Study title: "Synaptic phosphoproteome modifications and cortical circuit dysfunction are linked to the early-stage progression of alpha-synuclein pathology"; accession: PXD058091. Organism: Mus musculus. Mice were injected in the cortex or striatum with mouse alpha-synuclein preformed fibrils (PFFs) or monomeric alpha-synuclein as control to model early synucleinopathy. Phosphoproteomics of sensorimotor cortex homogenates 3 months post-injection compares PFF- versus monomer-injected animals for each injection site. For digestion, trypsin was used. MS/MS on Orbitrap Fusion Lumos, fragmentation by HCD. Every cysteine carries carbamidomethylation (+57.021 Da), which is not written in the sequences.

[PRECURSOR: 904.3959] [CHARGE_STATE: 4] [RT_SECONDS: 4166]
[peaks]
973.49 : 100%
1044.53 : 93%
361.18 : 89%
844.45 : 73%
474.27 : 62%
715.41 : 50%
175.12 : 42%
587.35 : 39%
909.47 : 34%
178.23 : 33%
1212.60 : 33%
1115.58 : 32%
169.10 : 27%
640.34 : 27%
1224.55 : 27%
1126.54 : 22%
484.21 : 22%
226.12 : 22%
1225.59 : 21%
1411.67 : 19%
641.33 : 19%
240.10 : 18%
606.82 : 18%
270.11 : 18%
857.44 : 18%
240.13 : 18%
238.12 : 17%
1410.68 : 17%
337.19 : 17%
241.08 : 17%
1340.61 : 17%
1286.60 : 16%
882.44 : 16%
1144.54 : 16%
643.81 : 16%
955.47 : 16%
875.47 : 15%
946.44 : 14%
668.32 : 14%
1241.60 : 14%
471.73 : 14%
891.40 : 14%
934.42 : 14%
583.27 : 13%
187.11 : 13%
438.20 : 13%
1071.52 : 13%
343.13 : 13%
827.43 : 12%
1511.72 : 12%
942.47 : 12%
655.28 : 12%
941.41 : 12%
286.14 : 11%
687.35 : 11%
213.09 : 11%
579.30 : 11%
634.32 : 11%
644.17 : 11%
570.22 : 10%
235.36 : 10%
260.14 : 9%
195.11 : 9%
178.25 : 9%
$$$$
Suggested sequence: VDGPDVALKDSDQVAQS(ph)DGEES(ph)PAAEEQLLGER (low, 55%) or VDGPDVALKDS(ph)DQVAQSDGEES(ph)PAAEEQLLGER (low, 40%)
These differ only in where the modification sits.
Protein: Protein transport protein Sec31A (Sec31a, Q3UPL0) | Residues: 510-542 | Precursor neutral mass: 3613.554 Da
Explained peaks (best match): [(175.12, "y1"), (361.18, "y3"), (474.27, "y4"), (587.35, "y5"), (715.41, "y6"), (844.45, "y7"), (973.49, "y8"), (1044.53, "y9"), (1115.58, "y10"), (606.82, "y11²⁺"), (484.21, "b5"), (583.27, "b6"), (1212.60, "b12"), (1340.61, "b13"), (827.43, "y7-NH3"), (955.47, "y8-H2O"), (641.33, "y12-H3PO4²⁺"), (1410.68, "y13-H3PO4"), (187.11, "a2"), (169.10, "internal PA"), (213.09, "internal PD"), (240.13, "internal PAA"), (1411.67, "y13-H3PO4 M+1")]